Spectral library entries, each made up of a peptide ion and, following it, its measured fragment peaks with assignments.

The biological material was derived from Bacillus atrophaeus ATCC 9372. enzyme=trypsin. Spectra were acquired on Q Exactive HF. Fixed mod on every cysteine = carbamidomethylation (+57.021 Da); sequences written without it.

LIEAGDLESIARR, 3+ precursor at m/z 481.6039
1. (102.0551,12%) <E immonium>
2. (110.0714,16%)
3. (120.0805,21%)
4. (129.1022,45%)
5. (130.0858,11%)
6. (136.0758,41%)
7. (143.1176,88%)
8. (147.1125,17%)
9. (157.1079,6%) <y1-H2O>
10. (171.1128,13%)
11. (175.1184,22%) <y1>
12. (185.1284,6%)
13. (185.1638,7%)
14. (199.1802,70%) <a2>
15. (200.1393,11%)
16. (201.0875,6%)
17. (201.1218,9%)
18. (207.1127,11%)
19. (215.1387,8%)
20. (227.1750,11%) <b2>
21. (240.1330,7%)
22. (257.0027,12%)
23. (260.0860,5%)
24. (274.1842,7%)
25. (276.1573,8%)
26. (303.4229,11%)
27. (306.1459,12%)
28. (315.0404,7%)
29. (375.2228,10%)
30. (422.7527,43%) <y7^2+>
31. (445.2792,7%)
32. (468.2103,7%)
33. (508.7785,14%) <y9^2+>
34. (516.2147,7%)
35. (544.2916,33%) <y10^2+>
36. (585.3489,8%) <y5-NH3>
37. (599.8096,29%) <y11-H2O^2+>
38. (608.8175,100%) <y11^2+>
39. (635.3770,17%)
40. (661.3692,9%)
41. (665.3602,15%) <y12^2+>
42. (746.2167,8%)
43. (791.4183,7%)
44. (793.4413,51%)
45. (1385.2770,8%)
46. (1481.8517,7%)
Conf.: near certain

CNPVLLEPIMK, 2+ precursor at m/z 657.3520
1. (102.0554,4%) <E immonium>
2. (104.0530,5%) <M immonium>
3. (110.0713,14%)
4. (116.0165,5%)
5. (120.0808,8%)
6. (129.1018,23%) <y1-H2O>
7. (130.0859,9%) <y1-NH3>
8. (133.0427,23%) <a1>
9. (136.0753,11%)
10. (139.0497,10%)
11. (143.1172,4%)
12. (144.0108,6%)
13. (147.1122,14%) <y1>
14. (156.0763,8%)
15. (167.0450,7%)
16. (169.1331,46%) <internal-PV-CO>
17. (175.1180,8%)
18. (183.1496,5%) <internal-PI-CO>
19. (184.0714,29%)
20. (197.1279,27%) <internal-PV>
21. (199.1803,6%) <internal-LL-CO>
22. (211.1431,9%) <internal-PI>
23. (213.0319,7%)
24. (215.1386,4%)
25. (227.1751,4%) <internal-LL>
26. (230.0586,70%)
27. (241.0270,5%)
28. (257.0688,5%) <b2-H2O>
29. (258.0534,40%) <b2-NH3>
30. (260.1417,5%) <y2-H2O>
31. (275.0798,71%) <b2>
32. (278.1526,20%) <y2>
33. (310.2122,14%) <internal-PVL>
34. (311.1711,4%) <internal-NPV>
35. (342.1828,7%) <internal-PIM>
36. (355.1053,12%) <b3-NH3>
37. (372.1350,12%) <b3>
38. (423.2944,6%) <internal-PVLL>
39. (426.1809,5%)
40. (443.2052,7%) <a4>
41. (454.1748,14%) <b4-NH3>
42. (471.2044,8%) <b4>
43. (488.2887,100%) <y4>
44. (520.3127,17%) <y9^2+>
45. (524.3380,4%)
46. (552.3400,16%) <internal-PVLLE>
47. (567.2579,5%) <b5-NH3>
48. (584.3068,4%)
49. (599.3214,16%) <y5-H2O>
50. (600.3156,4%)
51. (617.3314,21%) <y5>
52. (648.8425,6%) <prec-NH3^2+>
53. (689.3325,4%)
54. (697.3810,4%)
55. (729.4084,4%)
56. (730.4138,44%) <y6>
57. (762.4833,4%)
58. (762.8670,6%)
59. (809.3972,5%)
60. (843.4982,81%) <y7>
61. (942.5643,22%) <y8>
62. (966.4720,4%)
63. (1039.3728,5%)
64. (1039.6185,82%) <y9>
Conf.: near certain

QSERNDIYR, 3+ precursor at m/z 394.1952
1. (83.0612,6%)
2. (84.0448,29%) <E-H2O immonium>
3. (84.0814,13%)
4. (86.0969,42%) <L/I immonium>
5. (98.9843,10%)
6. (101.0718,7%) <a1>
7. (102.0554,13%) <E immonium>
8. (112.0874,7%) <R-NH3 immonium>
9. (126.0546,8%)
10. (129.1029,14%)
11. (131.0164,6%)
12. (136.0755,16%) <Y immonium>
13. (138.9250,5%)
14. (149.0238,15%)
15. (158.0923,8%) <y1-NH3>
16. (158.1337,6%)
17. (170.0932,10%)
18. (171.0763,10%)
19. (175.1189,38%) <y1>
20. (199.0702,7%) <b2-NH3>
21. (208.9540,7%)
22. (276.9649,8%)
23. (299.9035,20%)
24. (321.1580,14%) <y2-NH3>
25. (338.1822,95%) <y2>
26. (348.1392,8%)
27. (356.6532,19%) <b6-H2O^2+>
28. (370.9529,9%)
29. (375.8792,8%)
30. (382.1850,7%)
31. (384.1816,6%)
32. (388.1914,100%) <prec-H2O^3+>
33. (410.2058,6%) <y6-NH3^2+>
34. (418.7206,11%) <y6^2+>
35. (444.2359,7%)
36. (451.2673,28%) <y3>
37. (457.5331,6%)
38. (474.7249,7%) <y7-NH3^2+>
39. (478.0457,6%)
40. (483.2456,20%) <y7^2+>
41. (484.2196,9%) <b4-NH3>
42. (526.7608,31%) <y8^2+>
43. (566.2913,12%) <y4>
44. (582.2764,22%)
45. (598.2598,8%) <b5-NH3>
46. (680.3347,9%) <y5>
47. (695.2777,8%)
48. (696.2674,14%)
49. (713.2841,35%) <b6-NH3>
Conf.: near certain

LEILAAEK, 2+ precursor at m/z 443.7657
1. (70.0657,3%)
2. (72.0812,4%)
3. (84.0450,2%) <E-H2O immonium>
4. (84.0810,6%) <K-NH3 immonium>
5. (86.0967,100%) <L/I immonium>
6. (102.0552,6%) <E immonium>
7. (110.0715,2%)
8. (114.0911,1%)
9. (120.0806,14%)
10. (129.1021,9%) <y1-H2O>
11. (130.0859,3%) <y1-NH3>
12. (136.0755,3%)
13. (143.0810,2%) <internal-AA>
14. (147.1122,9%) <y1>
15. (152.1070,1%)
16. (157.1326,1%) <internal-LA-CO>
17. (177.1020,2%)
18. (185.1283,2%) <internal-LA>
19. (185.1650,1%)
20. (197.1279,3%)
21. (199.1808,5%) <internal-IL-CO>
22. (201.0872,1%) <internal-AE>
23. (215.1384,51%) <a2>
24. (225.1236,1%) <b2-H2O>
25. (227.1741,5%) <internal-IL>
26. (227.9022,1%)
27. (240.1327,2%)
28. (243.1332,40%) <b2>
29. (245.9140,2%)
30. (248.1612,1%)
31. (256.1642,2%) <internal-LAA>
32. (258.1442,5%) <y2-H2O>
33. (263.8787,2%)
34. (266.1609,1%) <y5^2+>
35. (272.1242,3%) <internal-AAE>
36. (276.1541,7%) <y2>
37. (281.8889,1%)
38. (298.2110,6%) <internal-ILA>
39. (314.1691,2%)
40. (328.2229,1%) <a3>
41. (329.1832,1%) <y3-H2O>
42. (338.2039,2%) <b3-H2O>
43. (347.1917,13%) <y3>
44. (356.2145,5%) <b3>
45. (369.2486,2%) <internal-ILAA>
46. (385.2076,6%) <internal-LAAE>
47. (409.2417,1%)
48. (418.2279,22%) <y4>
49. (427.2542,2%) <internal-EILA>
50. (470.2947,1%)
51. (498.2940,1%)
52. (531.3126,18%) <y5>
53. (644.2740,2%)
54. (644.3962,30%) <y6>
55. (737.4129,2%)
56. (755.4373,1%)
57. (773.4390,6%) <y7>
Conf.: near certain

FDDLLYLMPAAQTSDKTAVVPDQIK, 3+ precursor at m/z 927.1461
1. (201.1230,7%) <internal-DL-CO>
2. (229.1183,9%) <internal-DL>
3. (235.1076,6%) <a2>
4. (249.1584,9%) <internal-LY-CO>
5. (251.1015,7%)
6. (253.1171,13%)
7. (260.1970,6%) <y2>
8. (263.1022,14%) <b2>
9. (277.1541,18%) <internal-LY>
10. (341.1446,13%) <internal-PDQ>
11. (342.2020,7%) <internal-DLL>
12. (344.1432,20%) <internal-DDL>
13. (378.1281,70%) <b3>
14. (388.2552,8%) <y3>
15. (390.2385,11%) <internal-LLY>
16. (446.1936,8%)
17. (457.2280,13%) <internal-DDLL>
18. (463.2176,22%) <a4>
19. (491.2132,26%) <b4>
20. (499.2988,17%)
21. (514.1767,13%)
22. (559.2763,8%)
23. (576.3002,11%) <a5>
24. (583.1962,7%)
25. (600.3337,85%) <y5>
26. (601.2117,8%)
27. (604.2960,13%) <b5>
28. (620.2891,7%)
29. (625.3146,15%)
30. (626.3007,7%)
31. (654.2775,8%)
32. (671.2955,7%)
33. (699.4036,23%) <y6>
34. (722.3380,6%)
35. (724.3763,9%)
36. (738.3987,33%)
37. (767.3561,10%) <b6>
38. (798.4591,8%) <y7>
39. (800.9225,7%) <y15^2+>
40. (809.4625,8%)
41. (837.4625,70%)
42. (875.9635,6%) <y17-H2O^2+>
43. (876.4514,7%) <y17-NH3^2+>
44. (880.4288,6%) <b7>
45. (884.9741,100%) <y17^2+>
46. (950.4941,49%) <y18^2+>
47. (970.5496,9%) <y9>
48. (979.4856,9%)
49. (1007.0395,23%) <y19^2+>
50. (1016.3773,30%)
51. (1028.5983,7%)
52. (1070.5508,12%)
53. (1088.5670,31%) <y20^2+>
54. (1098.6381,8%) <y10>
55. (1099.6423,8%) <y10 iso1>
56. (1145.1116,9%) <y21^2+>
57. (1169.6156,29%)
58. (1213.6605,6%) <y11>
59. (1300.6809,17%)
60. (1401.7422,11%) <y13>
61. (1419.6519,8%)
62. (1437.6531,6%)
63. (1576.7980,9%)
64. (1768.9445,13%) <y17>
Conf.: near certain